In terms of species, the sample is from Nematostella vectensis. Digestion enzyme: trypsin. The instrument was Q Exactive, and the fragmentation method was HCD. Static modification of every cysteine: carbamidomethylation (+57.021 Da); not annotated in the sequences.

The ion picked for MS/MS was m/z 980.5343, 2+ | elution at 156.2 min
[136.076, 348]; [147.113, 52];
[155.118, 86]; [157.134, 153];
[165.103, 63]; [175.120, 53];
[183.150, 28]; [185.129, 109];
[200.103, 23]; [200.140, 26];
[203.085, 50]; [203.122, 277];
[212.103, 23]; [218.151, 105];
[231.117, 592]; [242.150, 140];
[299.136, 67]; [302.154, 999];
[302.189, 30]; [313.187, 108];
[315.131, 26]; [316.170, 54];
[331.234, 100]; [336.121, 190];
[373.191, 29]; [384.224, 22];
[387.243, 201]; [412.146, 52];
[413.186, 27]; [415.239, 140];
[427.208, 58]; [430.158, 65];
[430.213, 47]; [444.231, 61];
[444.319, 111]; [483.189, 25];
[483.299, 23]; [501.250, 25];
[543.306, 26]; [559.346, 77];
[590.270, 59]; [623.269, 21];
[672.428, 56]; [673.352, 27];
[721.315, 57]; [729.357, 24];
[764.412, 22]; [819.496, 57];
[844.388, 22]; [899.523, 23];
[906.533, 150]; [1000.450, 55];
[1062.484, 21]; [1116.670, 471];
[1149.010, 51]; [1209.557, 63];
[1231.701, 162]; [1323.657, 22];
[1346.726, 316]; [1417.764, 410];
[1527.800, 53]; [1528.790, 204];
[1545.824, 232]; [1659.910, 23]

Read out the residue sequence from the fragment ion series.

The precursor ion (m/z 980.5343, charge 2+) has a neutral mass of 1959.054 Da.

The y ions, taken from the C-terminus, build up from water plus a proton (19.018):
y1 147.113: +128.095 = K
y2 218.151: +71.038 = A
y3 331.234: +113.083 = L/I
y4 444.319: +113.085 = L/I
y5 559.346: +115.027 = D
y6 672.428: +113.082 = L/I
y7 819.496: +147.068 = F
y8 906.533: +87.037 = S
y10 1116.670: +210.137 = tentatively L/I + P, order unknown
y11 1231.701: +115.031 = D
y12 1346.726: +115.025 = D
y13 1417.764: +71.038 = A
y14 1545.824: +128.060 = Q
Step from the final y ion to the whole peptide (MH+): 414.24 = a gap, not read here

b series (read from the N-terminus; start 1.007, a proton):
b2 231.117: +230.110 = tentatively E + T, or M + V, order unknown
b3 302.154: +71.037 = A
b4 415.239: +113.085 = L/I
b? 729.357: +314.118 = tentatively Q + W, order unknown
b? 844.388: +115.031 = D

From these steps alone: [230.110]ALQADD[210.137]SFLDLLAK. L stands for leucine or isoleucine, which have the same mass.

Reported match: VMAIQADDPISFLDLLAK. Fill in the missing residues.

VM weighs 230.109, for the gap of 230.110.
PI weighs 210.137, for the gap of 210.137.
The peptide's calculated mass is 1959.039 Da.

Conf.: 99%
Peaks accounted for: [(147.113, "y1"), (218.151, "y2"), (331.234, "y3"), (444.319, "y4"), (559.346, "y5"), (672.428, "y6"), (819.496, "y7"), (906.533, "y8"), (1116.670, "y10"), (1231.701, "y11"), (1346.726, "y12"), (1417.764, "y13"), (1545.824, "y14"), (231.117, "b2"), (302.154, "b3"), (415.239, "b4"), (729.357, "b7"), (844.388, "b8"), (200.140, "y2-H2O"), (1527.800, "y14-H2O"), (1528.790, "y14-NH3"), (764.412, "y14-H2O²⁺"), (203.122, "a2"), (387.243, "a4"), (157.134, "internal AI-CO"), (185.129, "internal AI"), (200.103, "internal QA"), (203.085, "internal MA"), (242.150, "internal IQ"), (313.187, "internal AIQ"), (315.131, "internal QAD"), (316.170, "internal MAI"), (384.224, "internal AIQA"), (430.158, "internal QADD"), (444.231, "internal MAIQ")]